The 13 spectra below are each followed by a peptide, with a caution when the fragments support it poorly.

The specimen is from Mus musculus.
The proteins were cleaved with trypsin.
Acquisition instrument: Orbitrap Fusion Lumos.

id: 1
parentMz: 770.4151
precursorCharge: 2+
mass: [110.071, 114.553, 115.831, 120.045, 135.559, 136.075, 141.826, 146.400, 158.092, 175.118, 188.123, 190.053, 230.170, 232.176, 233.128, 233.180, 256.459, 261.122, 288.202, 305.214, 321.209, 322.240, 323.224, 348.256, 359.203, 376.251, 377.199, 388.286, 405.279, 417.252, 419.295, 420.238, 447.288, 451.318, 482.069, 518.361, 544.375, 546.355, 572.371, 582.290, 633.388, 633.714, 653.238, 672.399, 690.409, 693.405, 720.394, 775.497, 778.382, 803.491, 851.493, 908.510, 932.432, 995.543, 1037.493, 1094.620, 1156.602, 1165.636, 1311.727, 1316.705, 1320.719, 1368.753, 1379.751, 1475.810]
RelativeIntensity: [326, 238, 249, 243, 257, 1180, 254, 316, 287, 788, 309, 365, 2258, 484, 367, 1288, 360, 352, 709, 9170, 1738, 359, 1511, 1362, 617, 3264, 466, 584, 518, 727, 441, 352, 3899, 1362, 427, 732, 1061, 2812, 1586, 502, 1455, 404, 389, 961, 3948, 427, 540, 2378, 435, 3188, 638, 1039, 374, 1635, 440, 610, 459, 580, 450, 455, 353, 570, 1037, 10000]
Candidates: unassigned

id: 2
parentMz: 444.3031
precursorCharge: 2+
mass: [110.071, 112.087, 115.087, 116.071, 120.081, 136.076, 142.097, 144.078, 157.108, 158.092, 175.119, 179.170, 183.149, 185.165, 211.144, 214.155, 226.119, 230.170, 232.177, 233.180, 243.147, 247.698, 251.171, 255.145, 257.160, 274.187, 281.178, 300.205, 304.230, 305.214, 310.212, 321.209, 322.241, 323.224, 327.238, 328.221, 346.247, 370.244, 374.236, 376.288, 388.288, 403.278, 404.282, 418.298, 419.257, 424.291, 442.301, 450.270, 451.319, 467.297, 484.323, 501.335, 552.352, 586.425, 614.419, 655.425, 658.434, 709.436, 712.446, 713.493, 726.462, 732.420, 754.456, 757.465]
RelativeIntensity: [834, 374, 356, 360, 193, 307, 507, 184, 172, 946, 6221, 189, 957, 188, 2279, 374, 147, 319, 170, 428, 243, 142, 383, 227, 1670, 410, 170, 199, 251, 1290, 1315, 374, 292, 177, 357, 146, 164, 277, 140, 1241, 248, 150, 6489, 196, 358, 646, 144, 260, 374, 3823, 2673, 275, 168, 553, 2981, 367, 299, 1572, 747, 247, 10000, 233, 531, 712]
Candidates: unassigned

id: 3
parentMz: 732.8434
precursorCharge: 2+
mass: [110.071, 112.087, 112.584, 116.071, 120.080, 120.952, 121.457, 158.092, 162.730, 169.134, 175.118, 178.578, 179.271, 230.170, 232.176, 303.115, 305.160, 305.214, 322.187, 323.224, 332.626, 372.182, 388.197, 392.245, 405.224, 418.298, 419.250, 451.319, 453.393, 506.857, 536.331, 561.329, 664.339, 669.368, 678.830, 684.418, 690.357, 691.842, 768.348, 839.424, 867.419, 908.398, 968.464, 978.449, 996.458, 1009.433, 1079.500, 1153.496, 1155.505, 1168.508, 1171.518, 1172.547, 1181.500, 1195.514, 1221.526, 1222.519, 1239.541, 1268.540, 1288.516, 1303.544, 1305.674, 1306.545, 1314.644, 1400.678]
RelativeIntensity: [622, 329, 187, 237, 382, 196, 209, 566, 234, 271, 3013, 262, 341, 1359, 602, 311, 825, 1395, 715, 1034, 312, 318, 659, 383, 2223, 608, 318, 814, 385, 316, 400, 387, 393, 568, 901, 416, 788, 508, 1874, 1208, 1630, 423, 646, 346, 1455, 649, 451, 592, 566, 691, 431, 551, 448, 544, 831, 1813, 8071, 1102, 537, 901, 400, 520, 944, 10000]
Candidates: no confident match

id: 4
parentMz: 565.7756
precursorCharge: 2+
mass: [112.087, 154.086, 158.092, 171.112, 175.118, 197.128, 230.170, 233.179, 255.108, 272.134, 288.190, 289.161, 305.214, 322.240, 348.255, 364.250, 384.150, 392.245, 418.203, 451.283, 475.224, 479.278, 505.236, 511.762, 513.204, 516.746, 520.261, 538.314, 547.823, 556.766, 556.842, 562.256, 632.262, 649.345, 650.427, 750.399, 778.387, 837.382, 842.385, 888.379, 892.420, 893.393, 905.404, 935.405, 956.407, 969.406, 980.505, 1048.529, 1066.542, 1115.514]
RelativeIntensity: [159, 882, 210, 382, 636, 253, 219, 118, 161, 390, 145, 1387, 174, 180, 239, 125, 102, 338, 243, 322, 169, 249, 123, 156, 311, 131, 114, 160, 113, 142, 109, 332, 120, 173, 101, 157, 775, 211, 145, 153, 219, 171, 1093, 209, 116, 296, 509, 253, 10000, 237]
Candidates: {"(+304.21)-SSM(+15.99)SENR": "highly likely, 90%"}
Modified residues: a TMTpro tag on the N-terminus and oxidation on M3; Monoisotopic mass: 1129.5358 Da
Ion assignments: y1 at 175.12, y2 at 289.16, y3 at 418.20, y4 at 505.24, b1 at 392.25, b2 at 479.28, b5 at 842.39, y1-17 at 158.09, y2-17 at 272.13, b4-64 at 649.35, b5-64 at 778.39, a1 at 364.25, a2 at 451.28, prec-18^2+ at 556.77, R-17 immonium at 112.09, whole tag at 305.21

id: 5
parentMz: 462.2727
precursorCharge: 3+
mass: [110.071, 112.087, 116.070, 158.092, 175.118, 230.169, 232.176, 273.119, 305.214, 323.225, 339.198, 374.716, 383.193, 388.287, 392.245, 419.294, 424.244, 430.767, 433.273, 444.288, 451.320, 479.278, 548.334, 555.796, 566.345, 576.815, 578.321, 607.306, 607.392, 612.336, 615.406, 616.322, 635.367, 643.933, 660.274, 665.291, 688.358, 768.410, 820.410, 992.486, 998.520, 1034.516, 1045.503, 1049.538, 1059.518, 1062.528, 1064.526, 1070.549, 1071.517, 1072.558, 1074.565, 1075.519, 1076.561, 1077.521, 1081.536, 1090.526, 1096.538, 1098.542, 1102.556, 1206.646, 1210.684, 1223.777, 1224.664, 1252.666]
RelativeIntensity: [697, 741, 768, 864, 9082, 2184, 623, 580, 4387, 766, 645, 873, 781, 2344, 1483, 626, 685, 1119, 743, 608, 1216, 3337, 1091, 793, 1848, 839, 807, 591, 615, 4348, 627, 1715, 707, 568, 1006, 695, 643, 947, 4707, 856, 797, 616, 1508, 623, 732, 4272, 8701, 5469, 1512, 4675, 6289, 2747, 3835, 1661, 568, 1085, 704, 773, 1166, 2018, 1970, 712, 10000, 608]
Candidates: {"(+304.21)-SSPSK(+304.21)DR": "about even, 55%"}
Ion assignments: y1 at 175.12, b1 at 392.25, b2 at 479.28, b5^2+ at 548.33, b6 at 1210.68, y1-17 at 158.09, y2-17 at 273.12, R-17 immonium at 112.09, whole tag at 305.21

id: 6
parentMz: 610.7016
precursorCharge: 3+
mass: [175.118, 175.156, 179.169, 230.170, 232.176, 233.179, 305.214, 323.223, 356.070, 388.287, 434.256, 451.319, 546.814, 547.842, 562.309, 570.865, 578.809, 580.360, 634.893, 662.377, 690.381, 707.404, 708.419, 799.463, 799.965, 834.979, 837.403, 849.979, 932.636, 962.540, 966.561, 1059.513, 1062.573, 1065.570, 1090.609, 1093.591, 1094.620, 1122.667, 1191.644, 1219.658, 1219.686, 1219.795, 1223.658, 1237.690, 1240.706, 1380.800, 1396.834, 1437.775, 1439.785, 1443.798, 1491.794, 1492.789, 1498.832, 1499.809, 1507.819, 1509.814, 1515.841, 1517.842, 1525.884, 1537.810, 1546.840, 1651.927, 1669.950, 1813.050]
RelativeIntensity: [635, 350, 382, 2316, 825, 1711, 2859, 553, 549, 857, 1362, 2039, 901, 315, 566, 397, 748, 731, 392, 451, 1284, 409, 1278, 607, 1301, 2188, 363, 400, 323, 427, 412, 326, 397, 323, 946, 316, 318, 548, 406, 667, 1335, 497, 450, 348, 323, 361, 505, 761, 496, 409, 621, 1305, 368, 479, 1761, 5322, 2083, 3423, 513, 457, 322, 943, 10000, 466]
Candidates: {"(+304.21)-EQQK(+304.21)QEK(+304.21)": "highly likely, 90%"}
Modified residues: a TMTpro tag on the N-terminus, a TMTpro tag on K4 and a TMTpro tag on K7; Monoisotopic mass: 1829.0828 Da
Ion assignments: y1 at 451.32, y2 at 580.36, y3 at 708.42, y4^2+ at 570.87, y5^2+ at 634.89, y6 at 1396.83, b1 at 434.26, b2 at 562.31, b4 at 1122.67, a3 at 662.38, whole tag at 305.21

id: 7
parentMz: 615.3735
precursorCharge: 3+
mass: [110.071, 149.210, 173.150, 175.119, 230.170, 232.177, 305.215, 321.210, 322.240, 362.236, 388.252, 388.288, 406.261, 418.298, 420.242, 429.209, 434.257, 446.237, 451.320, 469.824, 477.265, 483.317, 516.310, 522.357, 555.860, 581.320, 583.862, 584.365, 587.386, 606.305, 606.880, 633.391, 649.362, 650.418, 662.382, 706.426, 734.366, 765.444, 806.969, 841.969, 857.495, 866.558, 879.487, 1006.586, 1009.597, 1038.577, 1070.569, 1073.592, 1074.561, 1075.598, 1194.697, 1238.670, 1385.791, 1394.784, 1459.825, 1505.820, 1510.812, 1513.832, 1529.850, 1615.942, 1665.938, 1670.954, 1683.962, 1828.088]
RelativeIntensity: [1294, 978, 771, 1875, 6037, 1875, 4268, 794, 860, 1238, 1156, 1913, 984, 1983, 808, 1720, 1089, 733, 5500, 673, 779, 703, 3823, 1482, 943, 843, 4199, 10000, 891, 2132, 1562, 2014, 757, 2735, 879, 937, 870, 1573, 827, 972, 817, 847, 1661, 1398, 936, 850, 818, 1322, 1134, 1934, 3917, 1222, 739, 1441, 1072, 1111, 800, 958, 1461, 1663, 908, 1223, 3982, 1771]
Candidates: {"(+304.21)-EK(+304.21)VNDQAK(+304.21)": "almost certain, 98%"}
Modified residues: a TMTpro tag on the N-terminus, a TMTpro tag on K2 and a TMTpro tag on K8; Monoisotopic mass: 1843.0985 Da
Ion assignments: y1 at 451.32, y2 at 522.36, y3 at 650.42, y4 at 765.44, y5 at 879.49, b1 at 434.26, b2 at 866.56, b3^2+ at 483.32, b5 at 1194.70, y3-17 at 633.39, a1 at 406.26, whole tag at 305.22

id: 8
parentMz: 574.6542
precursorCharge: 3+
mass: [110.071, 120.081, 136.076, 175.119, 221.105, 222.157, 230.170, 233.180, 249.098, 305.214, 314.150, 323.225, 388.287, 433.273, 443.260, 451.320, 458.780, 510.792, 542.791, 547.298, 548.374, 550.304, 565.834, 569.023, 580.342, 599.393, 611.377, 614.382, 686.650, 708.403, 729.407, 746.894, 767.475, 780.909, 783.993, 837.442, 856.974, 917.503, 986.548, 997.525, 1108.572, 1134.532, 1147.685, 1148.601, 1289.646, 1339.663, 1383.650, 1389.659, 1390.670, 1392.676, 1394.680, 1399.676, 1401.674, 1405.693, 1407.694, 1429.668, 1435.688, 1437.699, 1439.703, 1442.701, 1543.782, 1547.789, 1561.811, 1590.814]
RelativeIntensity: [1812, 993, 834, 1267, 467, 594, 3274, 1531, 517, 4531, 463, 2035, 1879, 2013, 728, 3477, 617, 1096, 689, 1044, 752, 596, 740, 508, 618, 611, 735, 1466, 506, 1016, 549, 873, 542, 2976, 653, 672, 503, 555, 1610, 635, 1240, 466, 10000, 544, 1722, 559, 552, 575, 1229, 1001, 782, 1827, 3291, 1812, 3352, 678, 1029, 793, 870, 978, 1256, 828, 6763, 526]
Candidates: {"(+304.21)-QFQERDYK(+304.21)": "almost certain, 98%"}
Modified residues: a TMTpro tag on the N-terminus and a TMTpro tag on K8; Monoisotopic mass: 1720.9394 Da
Ion assignments: y1 at 451.32, y2 at 614.38, y3 at 729.41, y4^2+ at 443.26, b1 at 433.27, b2 at 580.34, b3 at 708.40, b4 at 837.44, b6 at 1108.57, y5-17 at 997.53, F immonium at 120.08, Y immonium at 136.08, whole tag at 305.21

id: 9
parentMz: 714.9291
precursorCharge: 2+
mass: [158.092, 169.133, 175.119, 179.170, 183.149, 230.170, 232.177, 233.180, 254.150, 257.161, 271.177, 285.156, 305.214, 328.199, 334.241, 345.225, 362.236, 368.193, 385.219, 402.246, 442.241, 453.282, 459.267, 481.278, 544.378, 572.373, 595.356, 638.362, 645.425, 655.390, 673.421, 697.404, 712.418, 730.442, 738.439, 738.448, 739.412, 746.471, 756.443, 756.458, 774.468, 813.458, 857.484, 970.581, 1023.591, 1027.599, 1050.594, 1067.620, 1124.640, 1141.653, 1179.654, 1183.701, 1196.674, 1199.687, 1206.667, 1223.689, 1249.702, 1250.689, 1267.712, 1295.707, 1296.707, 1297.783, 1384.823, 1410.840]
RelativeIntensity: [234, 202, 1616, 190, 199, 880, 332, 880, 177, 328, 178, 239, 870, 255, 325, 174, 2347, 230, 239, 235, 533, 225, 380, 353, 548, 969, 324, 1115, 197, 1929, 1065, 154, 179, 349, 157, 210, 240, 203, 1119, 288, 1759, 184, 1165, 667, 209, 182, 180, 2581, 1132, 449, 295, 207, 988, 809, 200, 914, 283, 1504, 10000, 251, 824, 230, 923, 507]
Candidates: no peptide assigned

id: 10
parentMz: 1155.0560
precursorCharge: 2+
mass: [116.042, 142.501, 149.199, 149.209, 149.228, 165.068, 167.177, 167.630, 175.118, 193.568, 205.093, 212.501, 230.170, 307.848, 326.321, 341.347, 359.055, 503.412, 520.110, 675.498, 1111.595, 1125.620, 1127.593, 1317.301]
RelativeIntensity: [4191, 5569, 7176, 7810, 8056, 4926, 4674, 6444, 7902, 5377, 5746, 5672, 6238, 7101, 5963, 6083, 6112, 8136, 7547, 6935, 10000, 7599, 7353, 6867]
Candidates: unidentified

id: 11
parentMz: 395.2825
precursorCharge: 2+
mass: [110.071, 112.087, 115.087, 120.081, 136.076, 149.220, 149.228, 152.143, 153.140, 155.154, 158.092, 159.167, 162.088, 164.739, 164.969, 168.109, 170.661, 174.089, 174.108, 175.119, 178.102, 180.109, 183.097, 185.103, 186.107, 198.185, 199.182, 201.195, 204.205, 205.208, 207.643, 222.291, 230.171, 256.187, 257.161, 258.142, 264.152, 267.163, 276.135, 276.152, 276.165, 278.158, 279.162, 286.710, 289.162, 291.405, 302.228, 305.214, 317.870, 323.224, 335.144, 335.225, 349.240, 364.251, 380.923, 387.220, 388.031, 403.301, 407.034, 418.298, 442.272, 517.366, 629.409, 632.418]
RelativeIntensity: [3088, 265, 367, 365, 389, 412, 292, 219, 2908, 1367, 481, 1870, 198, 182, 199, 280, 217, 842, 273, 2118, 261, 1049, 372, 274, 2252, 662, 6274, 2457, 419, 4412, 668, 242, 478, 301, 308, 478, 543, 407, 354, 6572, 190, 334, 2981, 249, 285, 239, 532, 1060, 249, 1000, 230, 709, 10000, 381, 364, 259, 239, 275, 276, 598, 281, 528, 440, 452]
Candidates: unassigned

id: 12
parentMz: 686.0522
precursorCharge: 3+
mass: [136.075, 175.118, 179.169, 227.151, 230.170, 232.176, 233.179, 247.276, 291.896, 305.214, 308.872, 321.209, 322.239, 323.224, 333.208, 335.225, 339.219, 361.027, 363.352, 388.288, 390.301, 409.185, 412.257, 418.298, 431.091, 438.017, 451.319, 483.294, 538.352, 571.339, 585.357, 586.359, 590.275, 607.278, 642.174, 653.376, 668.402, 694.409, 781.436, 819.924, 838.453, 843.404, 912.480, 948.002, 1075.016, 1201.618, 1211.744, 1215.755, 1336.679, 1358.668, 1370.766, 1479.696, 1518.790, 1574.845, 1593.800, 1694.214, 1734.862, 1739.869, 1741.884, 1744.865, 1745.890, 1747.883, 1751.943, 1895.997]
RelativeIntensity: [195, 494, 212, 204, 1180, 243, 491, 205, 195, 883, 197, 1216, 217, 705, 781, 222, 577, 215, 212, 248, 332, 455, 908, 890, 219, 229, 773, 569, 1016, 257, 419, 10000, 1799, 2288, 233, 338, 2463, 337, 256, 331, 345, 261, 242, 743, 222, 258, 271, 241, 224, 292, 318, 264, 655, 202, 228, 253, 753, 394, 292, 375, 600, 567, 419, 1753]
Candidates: {"[+304.2071]-LFEC[+45.9877]K[+304.2071]QDSK[+304.2071]": "highly likely, 90%"}
Ion assignments: y1 at 451.32, y2 at 538.35, y3 at 653.38, y4 at 781.44, y8^2+ at 819.92, b1 at 418.30, b3 at 694.41, b4 at 843.40, b7 at 1518.79, a1 at 390.30, whole tag at 305.21

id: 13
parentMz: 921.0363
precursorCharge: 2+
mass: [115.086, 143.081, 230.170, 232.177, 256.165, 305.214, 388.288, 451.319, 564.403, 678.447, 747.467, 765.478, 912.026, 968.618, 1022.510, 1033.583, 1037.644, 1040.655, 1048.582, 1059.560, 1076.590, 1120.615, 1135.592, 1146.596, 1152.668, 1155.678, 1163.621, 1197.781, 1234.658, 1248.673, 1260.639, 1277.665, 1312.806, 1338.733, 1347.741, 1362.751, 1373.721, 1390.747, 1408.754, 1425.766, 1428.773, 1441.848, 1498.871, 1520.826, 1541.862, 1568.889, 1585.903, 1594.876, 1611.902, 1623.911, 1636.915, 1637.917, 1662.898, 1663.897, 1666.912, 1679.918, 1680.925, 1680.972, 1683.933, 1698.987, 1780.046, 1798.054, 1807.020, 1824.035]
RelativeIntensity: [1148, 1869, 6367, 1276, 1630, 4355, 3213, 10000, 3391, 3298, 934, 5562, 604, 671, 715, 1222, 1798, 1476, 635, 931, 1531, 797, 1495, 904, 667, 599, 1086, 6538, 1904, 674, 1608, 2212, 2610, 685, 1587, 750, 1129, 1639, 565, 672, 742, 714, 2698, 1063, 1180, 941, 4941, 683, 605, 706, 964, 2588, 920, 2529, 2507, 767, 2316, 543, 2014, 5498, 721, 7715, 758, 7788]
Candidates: no reliable match